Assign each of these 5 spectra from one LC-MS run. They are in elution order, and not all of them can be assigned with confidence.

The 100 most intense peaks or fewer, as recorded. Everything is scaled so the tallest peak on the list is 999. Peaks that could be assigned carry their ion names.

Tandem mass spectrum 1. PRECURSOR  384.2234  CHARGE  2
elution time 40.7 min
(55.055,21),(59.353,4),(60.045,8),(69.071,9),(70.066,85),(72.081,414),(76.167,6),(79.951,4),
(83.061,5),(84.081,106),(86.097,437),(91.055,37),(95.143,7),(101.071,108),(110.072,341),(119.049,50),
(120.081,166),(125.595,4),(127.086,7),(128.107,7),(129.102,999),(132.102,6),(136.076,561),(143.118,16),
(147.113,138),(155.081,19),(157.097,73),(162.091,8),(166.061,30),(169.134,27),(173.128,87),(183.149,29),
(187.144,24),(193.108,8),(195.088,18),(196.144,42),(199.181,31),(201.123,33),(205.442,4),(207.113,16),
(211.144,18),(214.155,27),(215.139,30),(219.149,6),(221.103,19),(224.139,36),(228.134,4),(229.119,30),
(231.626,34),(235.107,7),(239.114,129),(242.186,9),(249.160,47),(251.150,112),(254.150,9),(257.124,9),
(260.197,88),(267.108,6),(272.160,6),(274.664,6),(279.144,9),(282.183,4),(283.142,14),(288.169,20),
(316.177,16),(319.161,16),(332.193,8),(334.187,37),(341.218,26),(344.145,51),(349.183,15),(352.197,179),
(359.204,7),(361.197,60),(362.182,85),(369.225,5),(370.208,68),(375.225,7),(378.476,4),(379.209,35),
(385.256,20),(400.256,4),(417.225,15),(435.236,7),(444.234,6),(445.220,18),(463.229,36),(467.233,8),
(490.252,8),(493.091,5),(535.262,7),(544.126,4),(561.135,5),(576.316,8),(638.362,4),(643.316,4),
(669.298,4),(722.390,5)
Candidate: no peptide assigned

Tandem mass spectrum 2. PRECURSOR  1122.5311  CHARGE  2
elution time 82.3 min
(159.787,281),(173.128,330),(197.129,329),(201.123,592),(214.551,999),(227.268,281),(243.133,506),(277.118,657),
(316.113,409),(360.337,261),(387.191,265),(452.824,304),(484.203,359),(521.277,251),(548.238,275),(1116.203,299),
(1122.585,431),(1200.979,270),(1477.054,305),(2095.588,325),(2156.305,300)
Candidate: no reliable match

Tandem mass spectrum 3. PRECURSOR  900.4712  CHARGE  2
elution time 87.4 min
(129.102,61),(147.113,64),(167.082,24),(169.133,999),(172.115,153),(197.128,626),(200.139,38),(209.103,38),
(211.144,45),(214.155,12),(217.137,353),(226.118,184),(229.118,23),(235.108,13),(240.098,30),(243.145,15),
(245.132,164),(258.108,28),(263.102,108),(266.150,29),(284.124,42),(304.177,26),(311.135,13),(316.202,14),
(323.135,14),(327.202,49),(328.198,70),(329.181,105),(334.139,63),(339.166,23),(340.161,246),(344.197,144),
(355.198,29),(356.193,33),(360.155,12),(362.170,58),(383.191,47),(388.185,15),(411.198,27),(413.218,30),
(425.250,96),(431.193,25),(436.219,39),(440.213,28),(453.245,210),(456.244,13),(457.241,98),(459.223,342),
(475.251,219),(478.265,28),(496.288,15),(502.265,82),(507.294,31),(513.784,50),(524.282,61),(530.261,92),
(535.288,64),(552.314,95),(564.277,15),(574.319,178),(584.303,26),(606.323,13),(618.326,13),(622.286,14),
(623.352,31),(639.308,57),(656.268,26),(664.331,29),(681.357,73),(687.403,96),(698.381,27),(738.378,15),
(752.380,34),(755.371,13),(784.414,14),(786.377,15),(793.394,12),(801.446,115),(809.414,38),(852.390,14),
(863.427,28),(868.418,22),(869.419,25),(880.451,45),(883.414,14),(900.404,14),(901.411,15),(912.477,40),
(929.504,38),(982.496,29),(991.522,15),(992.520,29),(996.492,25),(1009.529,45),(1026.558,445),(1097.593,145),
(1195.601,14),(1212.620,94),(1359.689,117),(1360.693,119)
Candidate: none found

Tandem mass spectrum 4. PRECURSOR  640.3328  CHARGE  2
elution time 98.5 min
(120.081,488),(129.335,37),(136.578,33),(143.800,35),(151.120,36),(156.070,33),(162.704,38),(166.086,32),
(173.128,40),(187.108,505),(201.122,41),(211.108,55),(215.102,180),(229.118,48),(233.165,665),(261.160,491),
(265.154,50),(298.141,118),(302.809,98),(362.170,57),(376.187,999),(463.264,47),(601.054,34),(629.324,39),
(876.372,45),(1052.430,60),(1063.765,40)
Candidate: unidentified

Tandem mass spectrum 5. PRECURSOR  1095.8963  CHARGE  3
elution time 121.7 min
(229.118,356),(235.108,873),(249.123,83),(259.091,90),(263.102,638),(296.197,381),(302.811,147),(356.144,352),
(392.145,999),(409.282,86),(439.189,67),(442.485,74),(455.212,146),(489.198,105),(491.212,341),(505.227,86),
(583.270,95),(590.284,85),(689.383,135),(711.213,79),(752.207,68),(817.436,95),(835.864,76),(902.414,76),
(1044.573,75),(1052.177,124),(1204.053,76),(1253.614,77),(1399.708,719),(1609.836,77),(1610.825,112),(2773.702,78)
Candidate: none found

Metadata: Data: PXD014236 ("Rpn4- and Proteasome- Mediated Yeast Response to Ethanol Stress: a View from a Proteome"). Sample from Saccharomyces cerevisiae. Digestion enzyme: trypsin. Instrument = Q Exactive HF.